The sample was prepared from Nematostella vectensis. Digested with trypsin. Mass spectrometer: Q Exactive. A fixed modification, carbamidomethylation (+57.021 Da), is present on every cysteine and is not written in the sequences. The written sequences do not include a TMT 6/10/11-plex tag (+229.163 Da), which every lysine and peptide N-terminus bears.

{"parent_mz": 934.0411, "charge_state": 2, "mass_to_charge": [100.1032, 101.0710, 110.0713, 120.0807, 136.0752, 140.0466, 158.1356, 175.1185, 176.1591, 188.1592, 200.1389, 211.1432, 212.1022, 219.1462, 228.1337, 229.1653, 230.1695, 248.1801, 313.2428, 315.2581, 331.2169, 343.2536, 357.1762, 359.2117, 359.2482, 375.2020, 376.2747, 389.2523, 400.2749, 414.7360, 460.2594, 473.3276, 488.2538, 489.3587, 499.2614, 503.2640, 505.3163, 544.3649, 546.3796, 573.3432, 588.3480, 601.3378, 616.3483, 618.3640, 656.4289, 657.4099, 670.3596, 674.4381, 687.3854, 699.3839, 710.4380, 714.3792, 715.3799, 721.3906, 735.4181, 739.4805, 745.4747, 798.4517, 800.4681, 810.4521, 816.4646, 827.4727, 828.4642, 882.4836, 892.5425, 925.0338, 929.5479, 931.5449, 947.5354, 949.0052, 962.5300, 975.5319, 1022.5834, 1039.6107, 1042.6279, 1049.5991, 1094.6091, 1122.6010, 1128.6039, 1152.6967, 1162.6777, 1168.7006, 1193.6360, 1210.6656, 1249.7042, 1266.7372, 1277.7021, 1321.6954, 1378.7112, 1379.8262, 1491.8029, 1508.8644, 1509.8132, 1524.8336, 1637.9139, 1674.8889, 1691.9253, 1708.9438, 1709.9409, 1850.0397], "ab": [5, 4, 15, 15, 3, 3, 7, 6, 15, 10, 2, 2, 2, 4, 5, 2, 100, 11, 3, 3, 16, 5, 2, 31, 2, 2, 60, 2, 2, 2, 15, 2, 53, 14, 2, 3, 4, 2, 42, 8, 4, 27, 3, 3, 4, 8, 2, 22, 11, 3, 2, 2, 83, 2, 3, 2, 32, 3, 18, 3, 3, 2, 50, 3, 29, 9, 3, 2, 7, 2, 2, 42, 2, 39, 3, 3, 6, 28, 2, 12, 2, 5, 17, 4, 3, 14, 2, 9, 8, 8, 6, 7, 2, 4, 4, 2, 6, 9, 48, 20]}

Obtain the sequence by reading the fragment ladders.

The precursor ion (m/z 934.0411, charge 2+) has a neutral mass of 1866.068 Da.

y ladder as read from the C-terminus, with water plus a proton (19.018) as the base:
y1 376.2747: +357.2569 = K(+229.16)
y2 489.3587: +113.0840 = L/I
y3 546.3796: +57.0209 = G
y4 674.4381: +128.0585 = Q
y5 745.4747: +71.0366 = A
y6 892.5425: +147.0678 = F
y7 1039.6107: +147.0682 = F
y8 1152.6967: +113.0860 = L/I
y9 1266.7372: +114.0405 = N
y10 1379.8262: +113.0890 = L/I
y11 1508.8644: +129.0382 = E
Whole peptide (MH+) minus the last y ion: 358.21 = E with the terminal +229.16

b series, N-terminal residue first, counted from a proton (1.007):
b1 359.2117: +358.2044 = E with the terminal +229.16
b2 488.2538: +129.0421 = E
b3 601.3378: +113.0840 = L/I
b4 715.3799: +114.0421 = N
b5 828.4642: +113.0843 = L/I
b6 975.5319: +147.0677 = F
b7 1122.6010: +147.0691 = F
b8 1193.6360: +71.0350 = A
b9 1321.6954: +128.0594 = Q
b10 1378.7112: +57.0158 = G
b11 1491.8029: +113.0917 = L/I
Subtract the last b ion from the whole peptide (MH+, less water): 357.26 = K(+229.16)

For the matched peptide, EELNIFFAQGLK, the calculated mass is 1866.066 Da. The masses do not tell L from I, so that choice is not read from the ladders.

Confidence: 99%
Interpreted peaks: 101.0710 = immonium Q, 120.0807 = immonium F, 200.1389 = internal LN-CO, 228.1337 = internal LN, 230.1695 = intact tag, 331.2169 = a1, 357.1762 = internal ELN, 359.2117 = b1, 359.2482 = y1-NH3, 375.2020 = internal NIF, 376.2747 = y1, 460.2594 = a2, 488.2538 = b2, 489.3587 = y2, 546.3796 = y3, 573.3432 = a3, 601.3378 = b3, 656.4289 = y4-H2O, 657.4099 = y4-NH3, 674.4381 = y4, 687.3854 = a4, 715.3799 = b4, 745.4747 = y5, 800.4681 = a5, 810.4521 = b5-H2O, 828.4642 = b5, 892.5425 = y6, 925.0338 = parent-H2O(2+), 947.5354 = a6, 975.5319 = b6, 1022.5834 = y7-NH3, 1039.6107 = y7, 1094.6091 = a7, 1122.6010 = b7, 1152.6967 = y8, 1193.6360 = b8, 1249.7042 = y9-NH3, 1266.7372 = y9, 1321.6954 = b9, 1378.7112 = b10, 1379.8262 = y10, 1491.8029 = b11, 1508.8644 = y11